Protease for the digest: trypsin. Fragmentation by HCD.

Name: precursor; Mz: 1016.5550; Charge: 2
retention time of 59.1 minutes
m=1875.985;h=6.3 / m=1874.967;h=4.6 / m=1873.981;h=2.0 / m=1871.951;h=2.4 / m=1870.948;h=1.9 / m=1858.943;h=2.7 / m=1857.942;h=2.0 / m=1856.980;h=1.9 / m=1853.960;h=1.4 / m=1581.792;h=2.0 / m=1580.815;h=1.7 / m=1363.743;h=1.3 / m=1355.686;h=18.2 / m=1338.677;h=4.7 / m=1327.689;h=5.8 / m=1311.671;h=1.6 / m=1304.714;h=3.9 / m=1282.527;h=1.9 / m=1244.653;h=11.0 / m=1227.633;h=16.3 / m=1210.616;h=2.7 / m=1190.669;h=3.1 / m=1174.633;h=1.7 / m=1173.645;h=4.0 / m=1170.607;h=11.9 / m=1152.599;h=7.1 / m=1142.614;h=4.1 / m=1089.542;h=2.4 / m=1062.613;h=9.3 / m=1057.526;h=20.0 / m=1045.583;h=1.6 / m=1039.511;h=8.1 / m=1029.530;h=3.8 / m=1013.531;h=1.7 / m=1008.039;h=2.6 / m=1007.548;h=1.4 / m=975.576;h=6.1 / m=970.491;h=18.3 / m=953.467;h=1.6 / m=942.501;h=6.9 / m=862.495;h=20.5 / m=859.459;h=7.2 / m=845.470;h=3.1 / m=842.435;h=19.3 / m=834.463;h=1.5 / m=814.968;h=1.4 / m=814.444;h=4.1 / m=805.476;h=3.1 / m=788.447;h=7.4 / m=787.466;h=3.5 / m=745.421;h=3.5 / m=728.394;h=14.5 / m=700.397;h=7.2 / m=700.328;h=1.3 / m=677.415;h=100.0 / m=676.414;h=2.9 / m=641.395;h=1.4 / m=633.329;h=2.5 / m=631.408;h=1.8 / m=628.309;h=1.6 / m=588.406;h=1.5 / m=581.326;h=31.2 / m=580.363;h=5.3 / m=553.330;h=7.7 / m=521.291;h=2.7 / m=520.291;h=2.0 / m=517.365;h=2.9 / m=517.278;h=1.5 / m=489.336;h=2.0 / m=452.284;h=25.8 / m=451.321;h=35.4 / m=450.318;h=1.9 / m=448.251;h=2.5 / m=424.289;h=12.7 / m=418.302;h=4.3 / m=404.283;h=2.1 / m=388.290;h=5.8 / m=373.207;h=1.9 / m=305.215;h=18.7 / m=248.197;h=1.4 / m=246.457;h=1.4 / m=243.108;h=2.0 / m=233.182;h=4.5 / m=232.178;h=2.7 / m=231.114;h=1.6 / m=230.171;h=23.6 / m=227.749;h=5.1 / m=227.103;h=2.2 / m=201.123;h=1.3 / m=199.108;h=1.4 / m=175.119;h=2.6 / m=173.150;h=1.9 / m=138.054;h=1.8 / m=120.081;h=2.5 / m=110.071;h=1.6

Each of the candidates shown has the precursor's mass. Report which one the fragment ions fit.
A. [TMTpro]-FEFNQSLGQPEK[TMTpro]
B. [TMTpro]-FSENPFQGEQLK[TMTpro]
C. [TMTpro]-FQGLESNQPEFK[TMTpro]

Answer: A
Ion matches (b and y): 20 for A, 4 for B and 4 for C.

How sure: 99%
Peak labels: y3 677.42, y1 451.32, b2 581.33, b1 452.28, y5 862.50, b6 1057.53, b4 842.44, intact tag 305.22, b5 970.49, b9 1355.69, b8 1227.63, b3 728.39, a1 424.29, b7 1170.61, y7 1062.61, b6-H2O 1039.51, a2 553.33, y4-NH3 788.45, a3 700.40, b7-H2O 1152.60, a5 942.50, y6 975.58, a9 1327.69, y2 580.36, b9-NH3 1338.68, a4 814.44, a7 1142.61, y8-NH3 1173.65, y9 1304.71, a6 1029.53, y4-H2O 787.47, y4 805.48, y8 1190.67, y5-NH3 845.47, b8-NH3 1210.62, precursor-NH3^2 1008.04, immonium F 120.08, internal PE 227.10, b11 1581.79, internal NQ 243.11, y11 1580.82, b5-NH3 953.47, y7-NH3 1045.58, internal PE-CO 199.11, precursor-H2O^2 1007.55, internal SL 201.12